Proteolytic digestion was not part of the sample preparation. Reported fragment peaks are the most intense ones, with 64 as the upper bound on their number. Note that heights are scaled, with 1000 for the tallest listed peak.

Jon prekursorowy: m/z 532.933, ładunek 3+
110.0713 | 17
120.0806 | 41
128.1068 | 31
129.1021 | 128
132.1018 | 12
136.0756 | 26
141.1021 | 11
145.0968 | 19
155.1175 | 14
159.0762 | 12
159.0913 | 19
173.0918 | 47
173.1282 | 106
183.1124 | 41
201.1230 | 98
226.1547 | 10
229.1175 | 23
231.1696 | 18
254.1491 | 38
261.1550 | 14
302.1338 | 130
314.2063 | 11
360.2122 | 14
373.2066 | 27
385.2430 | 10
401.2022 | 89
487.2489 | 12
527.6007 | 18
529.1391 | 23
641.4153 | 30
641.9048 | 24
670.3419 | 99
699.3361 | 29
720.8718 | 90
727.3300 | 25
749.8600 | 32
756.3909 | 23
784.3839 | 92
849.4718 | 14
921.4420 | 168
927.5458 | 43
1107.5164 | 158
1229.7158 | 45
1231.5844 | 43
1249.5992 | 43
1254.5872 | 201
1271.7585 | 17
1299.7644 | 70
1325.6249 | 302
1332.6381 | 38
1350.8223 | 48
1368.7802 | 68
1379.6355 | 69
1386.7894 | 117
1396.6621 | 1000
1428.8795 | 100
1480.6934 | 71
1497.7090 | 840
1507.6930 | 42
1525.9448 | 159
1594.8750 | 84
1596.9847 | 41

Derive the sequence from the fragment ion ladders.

Precursor (3+) at m/z 532.933: neutral mass 1595.777 Da.

y fragments, read from the C-terminus, starting with one water and one proton (19.018):
y? 670.3419: +651.3241 = residues not identified by this step
y? 784.3839: +114.0420 = N
y? 921.4420: +137.0581 = H
y? 1107.5164: +186.0744 = W
y? 1254.5872: +147.0708 = F
y? 1325.6249: +71.0377 = A
y? 1396.6621: +71.0372 = A
y? 1497.7090: +101.0469 = T
Subtract the last y ion from the whole peptide (MH+): 99.08 = V

So far the sequence reads VTAAFWHN<651.3241>, with masses in place of the unread parts.

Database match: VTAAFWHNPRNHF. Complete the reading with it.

Gap 651.3241 -> PRNHF (651.324)
Its calculated mass is 1595.775 Da, and the precursor gives 1595.777.

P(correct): 99%
Fragment ions:
| m/z | ion |
|---|---|
| 670.3419 | y5 |
| 784.3839 | y6 |
| 921.4420 | y7 |
| 1107.5164 | y8 |
| 1254.5872 | y9 |
| 1325.6249 | y10 |
| 1396.6621 | y11 |
| 1497.7090 | y12 |
| 201.1230 | b2 |
| 1379.6355 | y11-NH3 |
| 1480.6934 | y12-NH3 |
| 183.1124 | b2-H2O |
| 254.1491 | b3-H2O |
| 173.1282 | a2 |
| 145.0968 | int(TA-CO) |
| 173.0918 | int(TA) |
| 110.0713 | immonium H |
| 120.0806 | immonium F |
| 159.0913 | immonium W |